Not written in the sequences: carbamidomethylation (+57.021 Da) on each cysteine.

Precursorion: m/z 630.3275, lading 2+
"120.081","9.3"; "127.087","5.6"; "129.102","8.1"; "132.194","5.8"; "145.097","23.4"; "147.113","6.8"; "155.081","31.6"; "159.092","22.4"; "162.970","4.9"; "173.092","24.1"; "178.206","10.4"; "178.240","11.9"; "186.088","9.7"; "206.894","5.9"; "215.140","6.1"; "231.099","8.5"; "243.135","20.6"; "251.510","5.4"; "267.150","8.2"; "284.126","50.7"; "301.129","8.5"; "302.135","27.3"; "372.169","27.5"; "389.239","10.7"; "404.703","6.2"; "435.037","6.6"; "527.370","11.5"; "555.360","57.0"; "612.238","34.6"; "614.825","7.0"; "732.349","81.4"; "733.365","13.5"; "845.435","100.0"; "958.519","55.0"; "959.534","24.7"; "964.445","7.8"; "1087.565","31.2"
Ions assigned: 129.102 (y1-H2O), 145.097 (a2), 147.113 (y1), 155.081 (b2-H2O), 173.092 (b2), 215.140 (int EL-CO), 231.099 (int TE), 243.135 (int EL), 284.126 (b3-H2O), 302.135 (b3), 389.239 (y3), 732.349 (y6), 845.435 (y7), 958.519 (y8), 1087.565 (y9)
Candidate: ATELLNNDLEK
Confidence in the match: confident
Calculated monoisotopic mass: 1258.6405 Da
Mass error: -0.0 ppm
Intensity explained: 61%
Bond coverage: 6 of 10
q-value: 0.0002
Neutral mass: 1258.640 Da
Residues whose order the peaks leave open: A1-T2, N6-D8, L9-E10

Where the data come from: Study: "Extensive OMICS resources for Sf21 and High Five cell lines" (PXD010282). Species listed for the study: Spodoptera frugiperda and Trichoplusia ni. Sample conditions: strain: High Five; material: cells; extract: tryptic peptides, high pH reversed-phase prefractionated; method: MaxQuant Andromeda peak list, HCD FTMS. Digest: trypsin. The software merged each recognised isotope cluster into one peak at charge 1.